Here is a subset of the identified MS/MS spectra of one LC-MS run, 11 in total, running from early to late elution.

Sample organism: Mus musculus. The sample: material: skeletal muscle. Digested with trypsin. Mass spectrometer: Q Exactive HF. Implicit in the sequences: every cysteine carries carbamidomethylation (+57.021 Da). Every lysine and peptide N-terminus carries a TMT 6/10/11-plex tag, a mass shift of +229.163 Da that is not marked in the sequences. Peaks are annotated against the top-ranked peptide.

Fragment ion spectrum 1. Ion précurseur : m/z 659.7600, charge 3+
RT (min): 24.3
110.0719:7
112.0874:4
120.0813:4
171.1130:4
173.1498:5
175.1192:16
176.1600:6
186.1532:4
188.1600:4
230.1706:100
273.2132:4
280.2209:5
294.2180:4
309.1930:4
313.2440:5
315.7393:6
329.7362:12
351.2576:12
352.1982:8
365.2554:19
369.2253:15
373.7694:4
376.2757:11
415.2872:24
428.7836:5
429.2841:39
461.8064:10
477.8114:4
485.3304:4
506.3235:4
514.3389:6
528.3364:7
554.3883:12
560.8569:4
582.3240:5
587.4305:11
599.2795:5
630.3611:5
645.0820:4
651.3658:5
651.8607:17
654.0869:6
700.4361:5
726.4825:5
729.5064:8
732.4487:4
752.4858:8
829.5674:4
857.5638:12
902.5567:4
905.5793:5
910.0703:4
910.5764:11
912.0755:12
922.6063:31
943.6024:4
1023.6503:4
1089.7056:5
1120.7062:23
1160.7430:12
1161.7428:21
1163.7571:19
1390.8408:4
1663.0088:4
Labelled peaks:
y(1) 175.1192
y(3) 369.2253
y(4) 726.4825
y(6) 922.6063
y(6)++ 461.8064
y(7) 1023.6503
y(8) 1120.7062
y(8)++ 560.8569
y(11) 1390.8408
b(1) 587.4305
b(1)++ 294.2180
b(2)++ 329.7362
b(3) 729.5064
b(3)++ 365.2554
b(4) 857.5638
b(4)++ 429.2841
b(5)++ 477.8114
b(6)++ 528.3364
y(3)-NH3 352.1982
y(6)-NH3 905.5793
a(4) 829.5674
precursor-NH3+++ 654.0869
int(PVK) 554.3883
int(PTPVK) 752.4858
immonium R-NH3 112.0874
intact tag 230.1706
Peptide: KAAQPTPVKPPR [firm, 99%]

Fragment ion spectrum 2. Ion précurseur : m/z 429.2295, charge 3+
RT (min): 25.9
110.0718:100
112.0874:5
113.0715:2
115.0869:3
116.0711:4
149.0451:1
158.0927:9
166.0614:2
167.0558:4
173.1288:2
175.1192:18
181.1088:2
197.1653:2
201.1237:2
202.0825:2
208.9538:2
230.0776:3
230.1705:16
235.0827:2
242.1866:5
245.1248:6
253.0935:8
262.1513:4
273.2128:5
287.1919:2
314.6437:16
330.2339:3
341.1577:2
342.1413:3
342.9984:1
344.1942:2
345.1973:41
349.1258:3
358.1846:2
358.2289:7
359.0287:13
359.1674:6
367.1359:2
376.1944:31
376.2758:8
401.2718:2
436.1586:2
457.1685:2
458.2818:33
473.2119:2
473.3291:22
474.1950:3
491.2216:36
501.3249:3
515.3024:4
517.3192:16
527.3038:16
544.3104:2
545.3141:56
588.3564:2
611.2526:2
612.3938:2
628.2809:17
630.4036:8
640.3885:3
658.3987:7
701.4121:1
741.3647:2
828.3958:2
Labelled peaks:
y(1) 175.1192
y(2) 262.1513
y(3) 376.1944
y(4) 491.2216
y(5) 628.2809
y(5)++ 314.6437
y(6) 741.3647
y(7) 828.3958
b(1) 345.1973
b(2) 458.2818
b(3) 545.3141
b(4) 658.3987
y(1)-NH3 158.0927
y(2)-NH3 245.1248
y(3)-H2O 358.1846
y(3)-NH3 359.1674
y(4)-H2O 473.2119
y(4)-NH3 474.1950
y(5)-NH3 611.2526
b(3)-H2O 527.3038
b(4)-H2O 640.3885
a(3) 517.3192
a(4) 630.4036
int(LS-CO) 173.1288
int(LS) 201.1237
int(NS) 202.0825
int(DN) 230.0776
int(HD) 253.0935
int(HDN) 367.1359
immonium H 110.0718
immonium R-NH3 112.0874
intact tag 230.1705
Peptide: DLSIHDNSR [firm, 99%]

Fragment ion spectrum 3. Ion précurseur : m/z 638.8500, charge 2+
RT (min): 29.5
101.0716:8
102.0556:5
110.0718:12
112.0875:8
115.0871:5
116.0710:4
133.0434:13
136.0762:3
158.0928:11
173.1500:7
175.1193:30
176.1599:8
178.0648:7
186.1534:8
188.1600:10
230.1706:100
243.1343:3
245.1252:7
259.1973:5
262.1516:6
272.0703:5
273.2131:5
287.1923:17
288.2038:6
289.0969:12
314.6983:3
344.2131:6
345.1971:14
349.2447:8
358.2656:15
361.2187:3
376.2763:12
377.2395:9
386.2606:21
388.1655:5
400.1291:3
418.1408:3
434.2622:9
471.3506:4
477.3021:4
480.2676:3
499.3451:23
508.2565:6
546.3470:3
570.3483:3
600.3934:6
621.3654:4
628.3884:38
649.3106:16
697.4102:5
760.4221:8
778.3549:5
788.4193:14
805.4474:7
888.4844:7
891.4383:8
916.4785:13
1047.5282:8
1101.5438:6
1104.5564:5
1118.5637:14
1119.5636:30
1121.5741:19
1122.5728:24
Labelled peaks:
y(1) 175.1193
y(2) 262.1516
y(3) 361.2187
y(5) 649.3106
y(6) 778.3549
y(7) 891.4383
b(1) 287.1923
b(2) 386.2606
b(3) 499.3451
b(4) 628.3884
b(5) 788.4193
b(6) 916.4785
y(1)-NH3 158.0928
y(2)-NH3 245.1252
a(1) 259.1973
a(2) 358.2656
a(3) 471.3506
a(4) 600.3934
a(5) 760.4221
a(6) 888.4844
int(CQV) 388.1655
int(ECQ-H2O) 400.1291
int(ECQ) 418.1408
immonium Q 101.0716
immonium E 102.0556
immonium R-NH3 112.0875
immonium C(cam) 133.0434
intact tag 230.1706
Peptide: GVLECQVSR [firm, 99%]

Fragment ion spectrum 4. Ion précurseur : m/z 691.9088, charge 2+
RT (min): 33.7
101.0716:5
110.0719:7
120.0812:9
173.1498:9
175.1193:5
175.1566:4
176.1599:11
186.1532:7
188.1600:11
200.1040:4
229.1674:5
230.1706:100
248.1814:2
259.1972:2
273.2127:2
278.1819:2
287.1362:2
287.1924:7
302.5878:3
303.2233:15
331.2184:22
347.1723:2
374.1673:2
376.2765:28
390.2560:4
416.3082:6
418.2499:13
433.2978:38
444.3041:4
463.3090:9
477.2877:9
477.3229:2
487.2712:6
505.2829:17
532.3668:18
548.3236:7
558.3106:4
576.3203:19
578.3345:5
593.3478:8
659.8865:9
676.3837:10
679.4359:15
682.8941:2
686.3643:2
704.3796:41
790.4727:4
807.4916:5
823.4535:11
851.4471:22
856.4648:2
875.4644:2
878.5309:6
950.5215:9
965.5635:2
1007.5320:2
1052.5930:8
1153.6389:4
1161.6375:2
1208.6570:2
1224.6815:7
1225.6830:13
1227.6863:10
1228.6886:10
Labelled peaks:
y(1) 376.2765
y(2) 433.2978
y(3) 532.3668
y(4) 679.4359
y(5) 807.4916
y(6) 878.5309
y(7) 965.5635
y(8) 1052.5930
b(1) 331.2184
b(2) 418.2499
b(3) 505.2829
b(4) 576.3203
b(5) 704.3796
b(6) 851.4471
b(7) 950.5215
b(8) 1007.5320
y(5)-NH3 790.4727
b(3)-H2O 487.2712
b(4)-H2O 558.3106
b(5)-H2O 686.3643
a(1) 303.2233
a(2) 390.2560
a(3) 477.2877
a(4) 548.3236
a(5) 676.3837
a(6) 823.4535
int(AQ) 200.1040
int(SAQ) 287.1362
int(AQF) 347.1723
int(SSAQ) 374.1673
immonium Q 101.0716
immonium F 120.0812
intact tag 230.1706
Peptide: TSSAQFVGK [firm, 99%]

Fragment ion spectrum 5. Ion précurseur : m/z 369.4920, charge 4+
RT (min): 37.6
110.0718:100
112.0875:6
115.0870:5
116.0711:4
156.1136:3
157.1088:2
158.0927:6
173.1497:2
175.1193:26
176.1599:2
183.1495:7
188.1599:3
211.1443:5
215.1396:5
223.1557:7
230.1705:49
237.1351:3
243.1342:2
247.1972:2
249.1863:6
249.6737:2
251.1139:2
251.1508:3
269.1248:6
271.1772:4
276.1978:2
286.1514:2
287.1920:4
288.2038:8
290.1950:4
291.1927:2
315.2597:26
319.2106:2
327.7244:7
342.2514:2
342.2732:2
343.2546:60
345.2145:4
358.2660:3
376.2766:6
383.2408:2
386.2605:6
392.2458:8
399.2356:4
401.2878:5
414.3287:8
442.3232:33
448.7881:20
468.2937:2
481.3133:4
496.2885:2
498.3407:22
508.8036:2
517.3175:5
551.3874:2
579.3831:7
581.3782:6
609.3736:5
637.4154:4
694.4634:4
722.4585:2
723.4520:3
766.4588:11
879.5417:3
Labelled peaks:
y(1) 175.1193
y(2) 288.2038
y(3) 401.2878
y(4) 498.3407
y(4)++ 249.6737
y(5)++ 327.7244
y(6)++ 392.2458
y(7)++ 448.7881
y(8)++ 517.3175
y(8)+++ 345.2145
b(1) 343.2546
b(2) 442.3232
b(3) 579.3831
b(3)++ 290.1950
y(1)-H2O 157.1088
y(1)-NH3 158.0927
y(2)-NH3 271.1772
y(4)-NH3 481.3133
y(5)-NH3 637.4154
y(5)-NH3++ 319.2106
y(6)-NH3 766.4588
y(6)-H2O++ 383.2408
y(7)-NH3 879.5417
y(8)-NH3++ 508.8036
a(1) 315.2597
a(2) 414.3287
a(3) 551.3874
int(PI-CO) 183.1495
int(PI) 211.1443
int(IE-CO) 215.1396
int(HI-CO) 223.1557
int(VH) 237.1351
int(IE) 243.1342
int(HI) 251.1508
int(ER) 286.1514
int(IER) 399.2356
int(IERP) 496.2885
immonium H 110.0718
immonium R-NH3 112.0875
intact tag 230.1705
Peptide: LVHIERPILR [firm, 99%]

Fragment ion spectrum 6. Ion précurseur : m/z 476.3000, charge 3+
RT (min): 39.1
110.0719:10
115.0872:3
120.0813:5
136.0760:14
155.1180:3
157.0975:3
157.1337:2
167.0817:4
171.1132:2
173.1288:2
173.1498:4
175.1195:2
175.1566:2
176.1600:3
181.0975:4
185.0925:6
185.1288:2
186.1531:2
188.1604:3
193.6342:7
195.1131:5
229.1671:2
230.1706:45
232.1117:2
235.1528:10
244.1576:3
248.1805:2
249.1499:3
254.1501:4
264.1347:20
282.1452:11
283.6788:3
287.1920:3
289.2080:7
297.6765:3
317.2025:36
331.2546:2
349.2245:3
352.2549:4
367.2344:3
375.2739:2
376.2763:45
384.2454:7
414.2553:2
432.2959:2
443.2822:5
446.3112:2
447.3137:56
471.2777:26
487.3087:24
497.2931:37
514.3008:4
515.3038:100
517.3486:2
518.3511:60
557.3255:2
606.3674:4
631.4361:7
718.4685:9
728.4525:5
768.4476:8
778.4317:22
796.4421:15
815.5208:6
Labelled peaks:
y(1) 376.2763
y(2) 447.3137
y(3) 518.3511
y(4) 631.4361
y(5) 718.4685
y(6) 815.5208
b(1) 317.2025
b(2) 414.2553
b(3) 515.3038
b(6) 796.4421
b(3)-H2O 497.2931
b(6)-H2O 778.4317
a(1) 289.2080
a(3) 487.3087
a(6) 768.4476
int(PS-CO) 157.0975
int(IA-CO) 157.1337
int(PS-H2O) 167.0817
int(PS) 185.0925
int(IA) 185.1288
int(PP) 195.1131
int(PPS-H2O) 264.1347
int(PPS) 282.1452
intact tag 230.1706
Peptide: SPTPPSIAAK [good, 90%]

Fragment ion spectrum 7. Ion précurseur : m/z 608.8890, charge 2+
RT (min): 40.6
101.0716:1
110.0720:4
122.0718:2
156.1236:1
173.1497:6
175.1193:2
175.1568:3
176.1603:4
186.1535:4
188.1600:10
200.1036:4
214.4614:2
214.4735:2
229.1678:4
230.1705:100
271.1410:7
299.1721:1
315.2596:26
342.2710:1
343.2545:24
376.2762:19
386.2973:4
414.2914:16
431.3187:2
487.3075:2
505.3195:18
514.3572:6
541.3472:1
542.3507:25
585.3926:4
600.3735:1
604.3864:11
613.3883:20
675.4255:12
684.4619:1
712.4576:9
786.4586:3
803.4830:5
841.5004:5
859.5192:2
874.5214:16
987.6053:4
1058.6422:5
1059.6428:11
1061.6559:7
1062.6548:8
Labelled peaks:
y(1) 376.2762
y(2) 505.3195
y(3) 604.3864
y(4) 675.4255
y(5) 803.4830
y(6) 874.5214
b(1) 343.2545
b(2) 414.2914
b(3) 542.3507
b(4) 613.3883
b(5) 712.4576
b(6) 841.5004
y(2)-H2O 487.3075
y(5)-NH3 786.4586
a(1) 315.2596
a(2) 386.2973
a(3) 514.3572
a(4) 585.3926
a(5) 684.4619
precursor-NH3++ 600.3735
int(AQ) 200.1036
int(AQA) 271.1410
int(QAV) 299.1721
immonium Q 101.0716
intact tag 230.1705
Peptide: IAQAVEK [firm, 99%]

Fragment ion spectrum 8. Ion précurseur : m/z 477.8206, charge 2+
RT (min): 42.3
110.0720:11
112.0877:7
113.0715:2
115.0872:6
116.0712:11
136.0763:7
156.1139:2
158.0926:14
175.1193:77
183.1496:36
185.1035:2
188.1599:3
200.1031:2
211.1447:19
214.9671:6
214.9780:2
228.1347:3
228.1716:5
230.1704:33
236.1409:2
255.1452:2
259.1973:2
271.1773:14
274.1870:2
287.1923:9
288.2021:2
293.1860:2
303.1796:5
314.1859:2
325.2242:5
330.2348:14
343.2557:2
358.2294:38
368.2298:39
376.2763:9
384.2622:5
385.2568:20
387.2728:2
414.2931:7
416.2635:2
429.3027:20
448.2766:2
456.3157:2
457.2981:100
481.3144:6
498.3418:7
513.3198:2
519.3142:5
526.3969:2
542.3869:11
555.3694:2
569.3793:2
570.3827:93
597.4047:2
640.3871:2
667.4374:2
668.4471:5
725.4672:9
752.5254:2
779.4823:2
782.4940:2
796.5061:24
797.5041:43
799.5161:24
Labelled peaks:
y(1) 175.1193
y(2) 288.2021
y(3) 385.2568
y(4) 498.3418
y(5) 597.4047
y(6) 668.4471
b(1) 287.1923
b(2) 358.2294
b(3) 457.2981
b(4) 570.3827
b(5) 667.4374
y(1)-NH3 158.0926
y(2)-NH3 271.1773
y(3)-NH3 368.2298
y(4)-NH3 481.3144
a(1) 259.1973
a(2) 330.2348
a(3) 429.3027
a(4) 542.3869
int(LP-CO) 183.1496
int(LP) 211.1447
immonium R-NH3 112.0877
intact tag 230.1704
Peptide: GAVLPIR [firm, 99%]

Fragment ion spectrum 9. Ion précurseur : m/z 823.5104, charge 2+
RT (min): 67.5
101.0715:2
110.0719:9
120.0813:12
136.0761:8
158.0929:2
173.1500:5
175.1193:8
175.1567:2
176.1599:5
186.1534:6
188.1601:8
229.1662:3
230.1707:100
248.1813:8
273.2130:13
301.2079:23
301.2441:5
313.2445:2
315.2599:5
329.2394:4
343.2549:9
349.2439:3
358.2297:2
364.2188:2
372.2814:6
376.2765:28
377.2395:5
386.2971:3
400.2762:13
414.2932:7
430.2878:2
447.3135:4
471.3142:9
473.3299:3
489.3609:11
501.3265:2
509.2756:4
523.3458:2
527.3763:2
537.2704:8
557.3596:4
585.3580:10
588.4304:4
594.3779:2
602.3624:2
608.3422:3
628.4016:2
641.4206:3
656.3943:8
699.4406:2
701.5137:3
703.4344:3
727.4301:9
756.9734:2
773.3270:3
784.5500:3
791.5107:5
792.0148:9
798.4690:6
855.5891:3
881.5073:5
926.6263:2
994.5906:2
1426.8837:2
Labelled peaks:
y(1) 376.2765
y(2) 489.3609
y(3) 588.4304
y(4) 701.5137
b(1) 301.2079
b(2) 400.2762
b(3) 471.3142
b(4) 585.3580
b(5) 656.3943
b(6) 727.4301
b(7) 798.4690
y(5)-CH4SO 784.5500
y(6)-CH4SO 855.5891
y(7)-CH4SO 926.6263
b(8)-CH4SO 881.5073
b(9)-CH4SO 994.5906
a(1) 273.2130
a(2) 372.2814
a(4) 557.3596
a(5) 628.4016
a(6) 699.4406
precursor-CH4SO++ 791.5107
intact tag 230.1707
precursor-CH4SO++ M+1 792.0148
Peptide: AVANAAAM[+15.9949]LVLK [firm, 99%]

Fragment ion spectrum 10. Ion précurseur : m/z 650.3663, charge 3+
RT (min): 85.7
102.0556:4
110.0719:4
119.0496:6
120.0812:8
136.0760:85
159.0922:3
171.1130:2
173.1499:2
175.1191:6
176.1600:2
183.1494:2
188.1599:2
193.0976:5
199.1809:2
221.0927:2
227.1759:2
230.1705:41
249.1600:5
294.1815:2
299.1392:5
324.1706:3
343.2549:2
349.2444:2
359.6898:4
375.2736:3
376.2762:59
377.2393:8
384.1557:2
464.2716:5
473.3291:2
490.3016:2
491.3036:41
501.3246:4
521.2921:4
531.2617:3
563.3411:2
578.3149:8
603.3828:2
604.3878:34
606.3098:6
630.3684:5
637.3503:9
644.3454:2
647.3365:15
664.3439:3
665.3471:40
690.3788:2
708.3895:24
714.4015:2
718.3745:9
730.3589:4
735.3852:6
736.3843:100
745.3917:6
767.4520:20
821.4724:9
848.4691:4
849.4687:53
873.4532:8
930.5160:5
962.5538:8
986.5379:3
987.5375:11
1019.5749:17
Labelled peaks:
y(1) 376.2762
y(2) 491.3036
y(3) 604.3878
y(4) 767.4520
y(5) 930.5160
y(6) 987.5375
b(1) 377.2393
b(2) 464.2716
b(3) 521.2921
b(4) 578.3149
b(5) 665.3471
b(6) 736.3843
b(7) 849.4687
b(8) 962.5538
b(9) 1019.5749
y(3)-NH3++ 294.1815
b(5)-H2O 647.3365
b(6)-H2O 718.3745
a(1) 349.2444
a(5) 637.3503
a(6) 708.3895
a(7) 821.4724
int(IG) 171.1130
int(GY-CO) 193.0976
int(II-CO) 199.1809
int(GY) 221.0927
int(II) 227.1759
int(GYY) 384.1557
immonium F 120.0812
immonium Y 136.0760
intact tag 230.1705
Peptide: FSGGSAIIGYYLDK [firm, 99%]

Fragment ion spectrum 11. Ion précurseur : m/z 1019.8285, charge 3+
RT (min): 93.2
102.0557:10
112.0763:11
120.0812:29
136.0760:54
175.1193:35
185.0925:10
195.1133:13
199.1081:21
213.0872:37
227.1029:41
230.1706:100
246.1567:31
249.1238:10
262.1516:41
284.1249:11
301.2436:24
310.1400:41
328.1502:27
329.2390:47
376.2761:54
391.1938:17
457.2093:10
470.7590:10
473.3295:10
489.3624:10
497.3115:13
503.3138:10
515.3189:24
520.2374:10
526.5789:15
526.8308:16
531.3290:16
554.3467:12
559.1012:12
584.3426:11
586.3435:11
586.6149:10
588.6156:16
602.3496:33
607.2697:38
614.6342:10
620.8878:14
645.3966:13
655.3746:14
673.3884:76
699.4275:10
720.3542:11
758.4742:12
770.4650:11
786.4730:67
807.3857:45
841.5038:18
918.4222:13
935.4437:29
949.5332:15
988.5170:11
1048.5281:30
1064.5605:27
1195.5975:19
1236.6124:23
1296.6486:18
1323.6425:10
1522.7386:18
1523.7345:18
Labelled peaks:
y(1) 175.1193
y(2) 262.1516
y(3) 391.1938
y(4) 520.2374
y(5) 607.2697
y(6) 720.3542
y(7) 807.3857
y(8) 935.4437
y(9) 1048.5281
y(10) 1195.5975
y(11) 1296.6486
y(13) 1522.7386
b(1) 329.2390
b(2) 515.3189
b(3) 602.3496
b(4) 673.3884
b(5) 786.4730
b(6) 949.5332
b(7) 1064.5605
b(9) 1236.6124
b(10) 1323.6425
y(8)-NH3 918.4222
b(2)-H2O 497.3115
b(3)-H2O 584.3426
b(4)-H2O 655.3746
a(1) 301.2436
a(4) 645.3966
a(5) 758.4742
int(SP) 185.0925
int(PE-CO) 199.1081
int(PD) 213.0872
int(PE) 227.1029
int(TF) 249.1238
int(PDP) 310.1400
int(PET) 328.1502
immonium E 102.0557
immonium F 120.0812
immonium Y 136.0760
intact tag 230.1706
y(13) M+1 1523.7345
Peptide: VWSALYDGDSPDPETFLQSLSEESR [firm, 99%]